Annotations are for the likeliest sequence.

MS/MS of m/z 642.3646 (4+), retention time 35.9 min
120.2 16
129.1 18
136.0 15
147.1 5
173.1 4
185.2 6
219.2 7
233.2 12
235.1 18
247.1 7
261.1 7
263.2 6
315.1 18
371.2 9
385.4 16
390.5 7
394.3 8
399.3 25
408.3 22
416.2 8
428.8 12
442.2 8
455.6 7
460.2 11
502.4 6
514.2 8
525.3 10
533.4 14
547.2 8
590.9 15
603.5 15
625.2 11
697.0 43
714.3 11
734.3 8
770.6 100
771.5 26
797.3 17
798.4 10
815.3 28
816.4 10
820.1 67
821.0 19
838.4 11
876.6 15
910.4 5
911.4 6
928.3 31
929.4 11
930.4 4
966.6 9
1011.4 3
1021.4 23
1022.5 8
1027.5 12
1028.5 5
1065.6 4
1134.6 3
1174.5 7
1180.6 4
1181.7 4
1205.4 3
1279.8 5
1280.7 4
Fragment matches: 371.2: y5^2, 714.3: y12^2, 770.6: y13^2, 820.1: y14^2, 547.2: y14^3, 876.6: y15^2, 815.3: b8, 408.3: b8^2, 928.3: b9, 1027.5: b10, 1180.6: y21-H2O^2, 797.3: b8-H2O, 910.4: b9-H2O, 514.2: y13^3 or b10^2, 798.4: b8-H2O iso1, 816.4: b8 iso1, 929.4: b9 iso1, 1028.5: b10 iso1
Sequence: MGMAVLVLIVLSILATEAWRSHR (confidence 90%)
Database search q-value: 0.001

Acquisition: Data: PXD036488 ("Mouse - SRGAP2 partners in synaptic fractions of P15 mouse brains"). The sample is from Mus musculus. Sample details: strain: Swiss; material: brain synaptic membrane fraction; time: postnatal day 15; extract: co-immunoprecipitation, on-bead tryptic digest. Digestion was done with trypsin. Recorded with HCD fragmentation (instrument: Orbitrap Fusion). MS2 resolution: low (0.5 m/z tolerance).